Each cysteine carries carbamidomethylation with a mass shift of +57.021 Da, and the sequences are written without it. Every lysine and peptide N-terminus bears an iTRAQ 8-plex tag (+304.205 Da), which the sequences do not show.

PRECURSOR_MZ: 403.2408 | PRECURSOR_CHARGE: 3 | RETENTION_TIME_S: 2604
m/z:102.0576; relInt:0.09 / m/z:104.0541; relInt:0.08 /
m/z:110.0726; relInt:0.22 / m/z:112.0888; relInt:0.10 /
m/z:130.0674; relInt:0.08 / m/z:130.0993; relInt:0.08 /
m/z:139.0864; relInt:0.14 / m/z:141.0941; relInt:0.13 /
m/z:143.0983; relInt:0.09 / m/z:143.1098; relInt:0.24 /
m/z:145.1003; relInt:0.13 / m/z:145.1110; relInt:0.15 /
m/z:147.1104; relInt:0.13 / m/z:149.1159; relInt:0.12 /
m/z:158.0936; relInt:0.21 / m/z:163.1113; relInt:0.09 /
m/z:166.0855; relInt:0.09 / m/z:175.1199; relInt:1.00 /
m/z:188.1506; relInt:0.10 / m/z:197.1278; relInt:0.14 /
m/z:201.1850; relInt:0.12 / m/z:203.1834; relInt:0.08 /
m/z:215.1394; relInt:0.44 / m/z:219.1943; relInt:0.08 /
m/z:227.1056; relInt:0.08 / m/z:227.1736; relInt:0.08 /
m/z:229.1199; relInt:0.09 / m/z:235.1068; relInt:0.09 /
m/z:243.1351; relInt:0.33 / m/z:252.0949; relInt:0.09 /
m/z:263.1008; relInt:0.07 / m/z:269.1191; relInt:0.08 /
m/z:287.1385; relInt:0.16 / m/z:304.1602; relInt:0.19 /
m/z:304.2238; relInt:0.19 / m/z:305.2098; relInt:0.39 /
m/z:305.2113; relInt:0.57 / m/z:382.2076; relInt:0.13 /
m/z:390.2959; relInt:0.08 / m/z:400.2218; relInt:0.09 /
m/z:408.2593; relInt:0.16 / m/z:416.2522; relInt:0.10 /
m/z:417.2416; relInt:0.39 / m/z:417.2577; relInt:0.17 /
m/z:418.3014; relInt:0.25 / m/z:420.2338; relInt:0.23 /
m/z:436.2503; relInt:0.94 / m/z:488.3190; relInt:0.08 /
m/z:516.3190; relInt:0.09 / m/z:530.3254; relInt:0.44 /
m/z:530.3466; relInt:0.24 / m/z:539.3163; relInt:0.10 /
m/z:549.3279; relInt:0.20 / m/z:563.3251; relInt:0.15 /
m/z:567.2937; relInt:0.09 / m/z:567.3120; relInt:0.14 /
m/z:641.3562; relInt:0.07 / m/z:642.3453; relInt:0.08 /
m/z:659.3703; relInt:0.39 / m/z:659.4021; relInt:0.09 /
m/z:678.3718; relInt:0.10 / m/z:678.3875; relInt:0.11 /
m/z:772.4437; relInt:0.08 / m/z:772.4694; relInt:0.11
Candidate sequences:
#1 MLEILER, very likely, 90%
Modifications: only the fixed ones | Molecular formula: C46[13C]7H94N13[15N]O15S | Calculated monoisotopic mass: 1206.6949 Da | Mass error: +4.7 ppm | Bond coverage: 6 of 6 | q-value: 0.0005 | Protein match: Uridine 5'-monophosphate synthase (UMPS, A0ABI7ZLM1) | Residues: 179-185 | Species: Felis catus | Stretches of unproven order: none
Fragment ions: 104.0541 imm(M) | 158.0936 y_1-NH3 | 175.1199 y_1 | 287.1385 y_2-NH3 | 304.1602 y_2 | 305.2113 intact tag | 400.2218 y_3-NH3 | 408.2593 a_1 | 417.2416 y_3 | 436.2503 b_1 | 530.3254 y_4 | 549.3279 b_2 | 641.3562 y_5-H2O | 642.3453 y_5-NH3 | 659.3703 y_5 | 678.3875 b_3 | 772.4437 y_6

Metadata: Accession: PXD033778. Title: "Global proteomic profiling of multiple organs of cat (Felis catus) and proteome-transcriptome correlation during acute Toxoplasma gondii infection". Source organism: Felis catus. Sample conditions: time: 7 days post-infection. Digestion of the proteins employed trypsin. Instrument | TripleTOF 5600.